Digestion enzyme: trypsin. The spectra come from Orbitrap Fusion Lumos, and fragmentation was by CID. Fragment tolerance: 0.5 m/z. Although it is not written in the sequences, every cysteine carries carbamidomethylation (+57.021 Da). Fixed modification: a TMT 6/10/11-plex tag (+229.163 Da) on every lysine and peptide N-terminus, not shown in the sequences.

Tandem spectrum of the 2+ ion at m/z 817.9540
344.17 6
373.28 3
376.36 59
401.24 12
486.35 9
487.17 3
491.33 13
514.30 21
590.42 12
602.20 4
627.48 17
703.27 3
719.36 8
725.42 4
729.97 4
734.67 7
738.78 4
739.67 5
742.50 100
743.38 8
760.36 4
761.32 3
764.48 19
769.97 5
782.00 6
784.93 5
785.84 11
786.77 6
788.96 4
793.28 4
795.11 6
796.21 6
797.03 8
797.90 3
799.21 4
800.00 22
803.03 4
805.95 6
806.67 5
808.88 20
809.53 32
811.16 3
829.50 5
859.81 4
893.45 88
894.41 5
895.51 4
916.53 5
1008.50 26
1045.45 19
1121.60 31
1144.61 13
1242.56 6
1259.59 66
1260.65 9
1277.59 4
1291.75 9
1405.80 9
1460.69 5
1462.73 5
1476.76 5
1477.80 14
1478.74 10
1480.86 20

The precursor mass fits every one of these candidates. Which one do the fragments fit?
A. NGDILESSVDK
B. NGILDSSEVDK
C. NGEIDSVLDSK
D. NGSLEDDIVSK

Option B, NGILDSSEVDK. How many b and y ions does each candidate match? 12 for A, 19 for B, 5 for C and 6 for D.

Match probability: 99%
Identified fragments: y1 +K 376.36 | y2 +D 491.33 | y3 +V 590.42 | y4 +E 719.36 | y6 +SS 893.45 | y7 +D 1008.50 | y8 +L 1121.60 | y10 +GI 1291.75 | b1 +N 344.17 | b2 +G 401.24 | b3 +I 514.30 | b4 +L 627.48 | b5 +D 742.50 | b6 +S 829.50 | b7 +S 916.53 | b8 +E 1045.45 | b9 +V 1144.61 | b10 +D 1259.59 | b5-NH3 725.42 | b10-NH3 1242.56 | a2 373.28 | a3 486.35 | p-H2O++ 808.88 | b5 13C 743.38 | y6 13C 894.41 | b10 13C 1260.65